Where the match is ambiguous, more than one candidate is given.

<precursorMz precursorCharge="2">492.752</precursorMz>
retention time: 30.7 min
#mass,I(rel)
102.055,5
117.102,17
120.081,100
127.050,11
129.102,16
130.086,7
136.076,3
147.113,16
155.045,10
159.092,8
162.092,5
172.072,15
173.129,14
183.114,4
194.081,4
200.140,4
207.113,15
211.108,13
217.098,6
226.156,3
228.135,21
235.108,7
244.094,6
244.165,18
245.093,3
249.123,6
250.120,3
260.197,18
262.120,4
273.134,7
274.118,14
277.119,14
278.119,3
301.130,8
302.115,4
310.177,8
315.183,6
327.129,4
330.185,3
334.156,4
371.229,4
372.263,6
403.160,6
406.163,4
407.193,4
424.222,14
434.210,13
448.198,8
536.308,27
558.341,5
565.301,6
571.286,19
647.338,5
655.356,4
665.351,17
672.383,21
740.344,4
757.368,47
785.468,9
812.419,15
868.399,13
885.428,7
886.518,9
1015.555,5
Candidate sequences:
* VQWFNYK [0.99]
Modifications: none | Elemental formula: C49H65N11O11 | Calculated mass: 983.4865 Da | Share of listed intensity explained: 45% | Backbone bonds with an ion: 6 of 6 | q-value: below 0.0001 | Residues whose order the peaks leave open: none
Fragment assignments: 120.081 is imm F; 757.368 is y5; 228.135 is b2; 571.286 is y4; 147.113 is y1; 129.102 is y1-H2O; 424.222 is y3; 868.399 is y6-NH3; 211.108 is b2-NH3; 159.092 is imm W; 310.177 is y2; 448.198 is int. WFN; 885.428 is y6; 130.086 is y1-NH3; 334.156 is int. WF; 200.140 is a2; 262.120 is int. FN; 407.193 is y3-NH3; 740.344 is y5-NH3; 136.076 is imm Y

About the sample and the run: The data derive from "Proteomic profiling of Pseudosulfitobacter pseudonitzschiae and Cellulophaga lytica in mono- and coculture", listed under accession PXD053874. Organisms in this study: Cellulophaga lytica and Pseudosulfitobacter pseudonitzschiae. Sample conditions: material: cells from agar colonies; medium: RMAR agar (1.2% agar). Proteins were cut into peptides with trypsin. Note that the data were acquired on Orbitrap Exploris 480 with HCD fragmentation.